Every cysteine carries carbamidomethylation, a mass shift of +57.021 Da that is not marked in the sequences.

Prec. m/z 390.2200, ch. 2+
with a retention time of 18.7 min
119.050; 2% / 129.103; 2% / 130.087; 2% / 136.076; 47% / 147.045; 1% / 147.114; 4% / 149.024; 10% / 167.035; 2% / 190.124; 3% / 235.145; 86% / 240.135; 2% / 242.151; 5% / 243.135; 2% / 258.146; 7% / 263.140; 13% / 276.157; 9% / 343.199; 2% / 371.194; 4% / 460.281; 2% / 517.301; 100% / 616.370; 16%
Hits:
#1 YVGAIEK (near certain)
Mods: none
Molecular formula: C36H58N8O11
Monoisotopic mass: 778.4225 Da
Backbone bonds with an ion: 5 of 6
Source protein: Integrin beta-1-binding protein 1 (ITGB1BP1, O14713)
Position in protein: 67-73
Species: Homo sapiens
Ions assigned:
129.103 → y1-H2O
130.087 → y1-NH3
136.076 → Y immonium
147.114 → y1
235.145 → a2
242.151 → int GAI
243.135 → int IE
258.146 → y2-H2O
263.140 → b2
276.157 → y2
371.194 → int GAIE
460.281 → y4
517.301 → y5
616.370 → y6

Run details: organism=Homo sapiens. The protein sample was treated with trypsin for digestion. The experiment used HCD for fragmentation.